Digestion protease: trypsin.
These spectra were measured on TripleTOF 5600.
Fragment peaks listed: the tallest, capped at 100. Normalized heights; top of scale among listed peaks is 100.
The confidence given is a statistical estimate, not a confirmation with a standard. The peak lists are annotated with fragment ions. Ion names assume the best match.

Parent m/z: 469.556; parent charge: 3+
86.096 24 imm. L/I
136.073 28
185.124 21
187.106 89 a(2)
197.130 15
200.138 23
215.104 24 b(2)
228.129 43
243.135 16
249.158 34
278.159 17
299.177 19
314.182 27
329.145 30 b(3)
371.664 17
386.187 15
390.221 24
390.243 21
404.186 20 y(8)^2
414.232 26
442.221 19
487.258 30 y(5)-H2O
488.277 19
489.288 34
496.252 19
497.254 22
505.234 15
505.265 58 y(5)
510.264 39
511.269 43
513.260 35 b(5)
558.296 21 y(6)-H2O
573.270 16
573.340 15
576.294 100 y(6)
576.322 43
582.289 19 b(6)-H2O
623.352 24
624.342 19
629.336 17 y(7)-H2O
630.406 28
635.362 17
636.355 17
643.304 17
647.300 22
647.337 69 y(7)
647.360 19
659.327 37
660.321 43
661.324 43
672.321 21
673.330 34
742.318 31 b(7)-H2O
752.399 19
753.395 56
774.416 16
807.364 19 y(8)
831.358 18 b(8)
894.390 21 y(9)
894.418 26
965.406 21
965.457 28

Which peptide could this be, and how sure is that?
DVNLASC(cam)AADGSVK, probability 99%

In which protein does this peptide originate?
U4/U6 small nuclear ribonucleoprotein Prp4 (PRPF4, O43172), residues 293 to 306.